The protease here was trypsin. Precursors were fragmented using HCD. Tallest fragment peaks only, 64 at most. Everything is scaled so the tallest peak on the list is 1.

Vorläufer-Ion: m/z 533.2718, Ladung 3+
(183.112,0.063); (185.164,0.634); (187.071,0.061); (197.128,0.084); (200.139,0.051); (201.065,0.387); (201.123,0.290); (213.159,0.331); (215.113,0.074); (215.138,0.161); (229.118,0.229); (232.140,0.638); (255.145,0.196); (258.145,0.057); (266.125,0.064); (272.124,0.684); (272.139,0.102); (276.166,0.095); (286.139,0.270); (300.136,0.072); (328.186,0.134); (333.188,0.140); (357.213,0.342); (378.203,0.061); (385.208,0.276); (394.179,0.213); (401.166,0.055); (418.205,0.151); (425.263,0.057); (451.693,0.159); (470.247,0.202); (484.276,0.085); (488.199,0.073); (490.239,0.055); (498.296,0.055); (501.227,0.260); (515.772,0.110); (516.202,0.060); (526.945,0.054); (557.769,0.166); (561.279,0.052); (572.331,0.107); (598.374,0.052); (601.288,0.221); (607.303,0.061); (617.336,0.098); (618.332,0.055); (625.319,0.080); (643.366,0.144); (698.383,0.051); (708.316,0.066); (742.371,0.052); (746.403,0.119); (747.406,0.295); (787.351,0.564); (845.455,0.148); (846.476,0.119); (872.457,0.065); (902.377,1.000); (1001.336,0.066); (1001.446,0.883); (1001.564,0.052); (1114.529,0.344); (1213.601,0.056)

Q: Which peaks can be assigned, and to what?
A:
232.140  y2 +GR
333.188  y3 +T
470.247  y4 +H
601.288  y5 +M
787.351  y7 +GE
394.179  y7 2+
902.377  y8 +D
451.693  y8 2+
1001.446  y9 +V
501.227  y9 2+
1114.529  y10 +I
557.769  y10 2+
1213.601  y11 +V
607.303  y11 2+
272.124  b3 +VGD
385.208  b4 +I
484.276  b5 +V
215.113  y2-NH3
357.213  a4
185.164  int. IV-CO
187.071  int. GE
201.123  int. DI-CO
213.159  int. IV
229.118  int. DI
286.139  int. GDI
328.186  int. DIV
401.166  int. VDGE

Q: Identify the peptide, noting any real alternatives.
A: VGDIVIVDGEMHTGR
Confidence in the match: 99%

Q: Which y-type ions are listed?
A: y2, y3, y4, y5, y7, y8, y9, y10 and y11.

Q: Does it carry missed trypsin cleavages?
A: None were missed.

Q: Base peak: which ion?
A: It is y8 at m/z 902.377: the last 8 residues (DGEMHTGR), charge 1+.

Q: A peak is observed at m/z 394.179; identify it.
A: m/z 394.179 = y7 2+; the last 7 residues (GEMHTGR), charge 2+.